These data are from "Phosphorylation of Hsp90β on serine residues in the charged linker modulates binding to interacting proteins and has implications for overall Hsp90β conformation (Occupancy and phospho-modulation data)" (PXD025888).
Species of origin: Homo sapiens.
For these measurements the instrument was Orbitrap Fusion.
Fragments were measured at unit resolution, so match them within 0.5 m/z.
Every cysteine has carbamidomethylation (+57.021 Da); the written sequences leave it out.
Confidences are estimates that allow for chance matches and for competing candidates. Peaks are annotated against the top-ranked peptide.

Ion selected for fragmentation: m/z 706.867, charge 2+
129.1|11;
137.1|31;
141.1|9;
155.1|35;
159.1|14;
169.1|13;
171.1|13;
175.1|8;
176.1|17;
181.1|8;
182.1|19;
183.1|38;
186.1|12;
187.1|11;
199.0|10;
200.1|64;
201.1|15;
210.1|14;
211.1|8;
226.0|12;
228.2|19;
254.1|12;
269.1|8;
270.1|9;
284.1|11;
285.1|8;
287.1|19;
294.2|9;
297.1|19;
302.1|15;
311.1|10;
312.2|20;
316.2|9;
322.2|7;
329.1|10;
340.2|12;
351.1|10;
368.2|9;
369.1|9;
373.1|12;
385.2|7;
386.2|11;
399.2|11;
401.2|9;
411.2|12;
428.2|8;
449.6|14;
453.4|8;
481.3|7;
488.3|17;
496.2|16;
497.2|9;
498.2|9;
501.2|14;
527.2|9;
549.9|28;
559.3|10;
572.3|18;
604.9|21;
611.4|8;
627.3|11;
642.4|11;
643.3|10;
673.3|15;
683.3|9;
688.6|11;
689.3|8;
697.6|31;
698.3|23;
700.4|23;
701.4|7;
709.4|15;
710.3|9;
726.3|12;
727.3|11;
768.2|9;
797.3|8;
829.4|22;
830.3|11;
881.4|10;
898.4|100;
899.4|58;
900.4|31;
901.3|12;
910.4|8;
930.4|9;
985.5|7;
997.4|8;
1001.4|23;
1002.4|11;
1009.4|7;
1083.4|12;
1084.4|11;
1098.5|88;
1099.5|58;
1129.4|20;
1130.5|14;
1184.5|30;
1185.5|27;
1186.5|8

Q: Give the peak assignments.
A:
137.1	y1-H2O+
155.1	y1+
159.1	a2+
169.1	b2-H2O+
284.1	y2-H2O+
287.1	a3+
297.1	b3-H2O+
302.1	y2+
373.1	y3+
496.2	b5-NH3+
501.2	y4+
549.9	y10++
572.3	y5+
683.3	y6-NH3+
697.6	precursor-H2O++
700.4	y6+
701.4	y6+ M+1
829.4	y7+
830.3	y7+ M+1
1001.4	y9+
1002.4	y9+ M+1
1098.5	y10+
1099.5	y10+ M+1

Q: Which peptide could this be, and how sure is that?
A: VSQPTAEQAQAFK[Label:13C(6)15N(2)] (99%)